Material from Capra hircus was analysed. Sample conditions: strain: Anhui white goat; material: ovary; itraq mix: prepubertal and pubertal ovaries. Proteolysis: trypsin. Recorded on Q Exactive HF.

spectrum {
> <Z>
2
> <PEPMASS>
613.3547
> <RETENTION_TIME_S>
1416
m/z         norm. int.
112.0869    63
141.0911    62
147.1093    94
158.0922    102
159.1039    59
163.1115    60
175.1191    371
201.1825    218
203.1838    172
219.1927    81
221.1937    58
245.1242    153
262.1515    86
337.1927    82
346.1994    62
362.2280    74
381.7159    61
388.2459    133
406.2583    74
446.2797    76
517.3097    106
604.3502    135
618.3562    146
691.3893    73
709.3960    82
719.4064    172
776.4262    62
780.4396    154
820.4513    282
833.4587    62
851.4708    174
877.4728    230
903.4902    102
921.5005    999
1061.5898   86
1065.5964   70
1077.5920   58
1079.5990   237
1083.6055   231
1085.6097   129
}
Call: [iTRAQ8plex]-TTTTAAISR
Confidence: secure
Modified residues: an iTRAQ 8-plex tag on the N-terminus
Elemental formula: C44[13C]7H92N15[15N]O18
Mass error: -2.6 ppm
Bond coverage: 8 of 8
Protein's organism: Capra hircus
Precursor neutral mass: 1224.695 Da
Fragment ions:
175.12  y1
262.15  y2
446.28  y4
517.31  y5
618.36  y6
719.41  y7
820.45  y8
406.26  b1
709.40  b4
780.44  b5
851.47  b6
158.09  y1-NH3
245.12  y2-NH3
691.39  b4-H2O
833.46  b6-H2O
604.35  parent-H2O^2+
112.09  immonium R-NH3